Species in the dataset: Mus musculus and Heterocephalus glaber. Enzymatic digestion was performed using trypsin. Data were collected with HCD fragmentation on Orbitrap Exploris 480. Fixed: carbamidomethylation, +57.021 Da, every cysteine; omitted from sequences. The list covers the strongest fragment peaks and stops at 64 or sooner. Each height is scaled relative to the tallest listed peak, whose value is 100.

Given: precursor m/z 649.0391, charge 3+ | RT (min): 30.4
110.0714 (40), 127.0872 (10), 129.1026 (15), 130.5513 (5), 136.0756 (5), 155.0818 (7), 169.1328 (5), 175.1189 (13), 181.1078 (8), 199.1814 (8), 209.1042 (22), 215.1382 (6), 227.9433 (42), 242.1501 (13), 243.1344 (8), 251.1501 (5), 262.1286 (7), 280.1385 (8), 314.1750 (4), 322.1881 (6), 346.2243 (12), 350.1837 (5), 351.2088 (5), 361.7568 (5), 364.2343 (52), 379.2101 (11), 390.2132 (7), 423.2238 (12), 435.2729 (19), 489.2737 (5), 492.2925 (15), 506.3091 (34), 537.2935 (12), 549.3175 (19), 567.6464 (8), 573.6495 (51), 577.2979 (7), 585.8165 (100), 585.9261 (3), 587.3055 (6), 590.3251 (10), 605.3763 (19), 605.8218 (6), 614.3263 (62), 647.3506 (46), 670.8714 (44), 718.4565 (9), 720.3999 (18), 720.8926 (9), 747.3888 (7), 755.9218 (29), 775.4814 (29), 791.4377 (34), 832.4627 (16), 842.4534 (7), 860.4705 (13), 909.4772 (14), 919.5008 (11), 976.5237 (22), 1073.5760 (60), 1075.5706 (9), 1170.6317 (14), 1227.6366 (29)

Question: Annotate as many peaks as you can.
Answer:
mz,ion
110.0714,H immonium
127.0872,int(GP-CO)
155.0818,int(GP)
175.1189,y1
181.1078,int(HA-CO)
199.1814,a2
209.1042,int(HA)
242.1501,int(AAV)
251.1501,int(LH)
280.1385,int(HAA)
322.1881,int(LHA)
346.2243,b3-H2O
364.2343,b3
379.2101,int(HAAV)
390.2132,y3
435.2729,b4
489.2737,y4
506.3091,b5
537.2935,y11 2+
573.6495,y18 3+
577.2979,y12-NH3 2+
585.8165,y12 2+
590.3251,y5
605.3763,b6
605.8218,y13-NH3 2+
614.3263,y13 2+
647.3506,y6
670.8714,y14 2+
718.4565,b7
720.3999,y15 2+
755.9218,y16 2+
775.4814,b8
791.4377,y17 2+
832.4627,y8
919.5008,y9
976.5237,y10
1073.5760,y11
1170.6317,y12
1227.6366,y13

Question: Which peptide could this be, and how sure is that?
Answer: LLHAAVLGPPGSGKGTVSQR
Conf.: high, 99%